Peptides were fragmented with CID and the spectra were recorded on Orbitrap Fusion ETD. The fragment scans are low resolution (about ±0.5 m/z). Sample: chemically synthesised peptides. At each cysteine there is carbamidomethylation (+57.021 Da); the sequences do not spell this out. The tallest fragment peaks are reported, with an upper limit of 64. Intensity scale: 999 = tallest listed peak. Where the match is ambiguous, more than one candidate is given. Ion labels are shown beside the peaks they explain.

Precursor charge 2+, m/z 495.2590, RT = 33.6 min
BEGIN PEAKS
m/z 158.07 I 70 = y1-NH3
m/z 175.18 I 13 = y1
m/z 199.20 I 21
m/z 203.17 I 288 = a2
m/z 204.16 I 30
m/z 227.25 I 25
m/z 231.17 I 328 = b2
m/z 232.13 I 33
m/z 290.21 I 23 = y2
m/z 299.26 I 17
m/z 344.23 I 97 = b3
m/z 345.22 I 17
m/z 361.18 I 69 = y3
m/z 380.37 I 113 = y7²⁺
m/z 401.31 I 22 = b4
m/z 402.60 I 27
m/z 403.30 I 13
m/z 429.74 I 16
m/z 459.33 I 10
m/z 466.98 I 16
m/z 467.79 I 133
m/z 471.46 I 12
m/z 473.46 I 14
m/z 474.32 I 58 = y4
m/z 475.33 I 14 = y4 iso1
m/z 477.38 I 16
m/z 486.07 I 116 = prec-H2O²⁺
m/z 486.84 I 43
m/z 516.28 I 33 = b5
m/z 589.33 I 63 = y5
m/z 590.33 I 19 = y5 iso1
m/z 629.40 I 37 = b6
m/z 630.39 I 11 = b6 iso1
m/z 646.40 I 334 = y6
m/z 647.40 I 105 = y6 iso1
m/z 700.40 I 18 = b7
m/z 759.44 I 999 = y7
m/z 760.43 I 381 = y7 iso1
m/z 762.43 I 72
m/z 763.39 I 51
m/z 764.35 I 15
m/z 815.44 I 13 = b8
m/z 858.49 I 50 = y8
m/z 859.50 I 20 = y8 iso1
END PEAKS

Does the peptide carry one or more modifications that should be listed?
No reportable modification.

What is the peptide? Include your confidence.
MVLGDIADR (confidence 0.99)

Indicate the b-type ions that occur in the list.
b2, b3, b4, b5, b6, b7 and b8.

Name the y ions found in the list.
y1, y2, y3, y4, y5, y6, y7 and y8.

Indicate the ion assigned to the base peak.
The peak at m/z 759.44 is assigned to y7, which represents the last 7 residues (LGDIADR), charge 1+.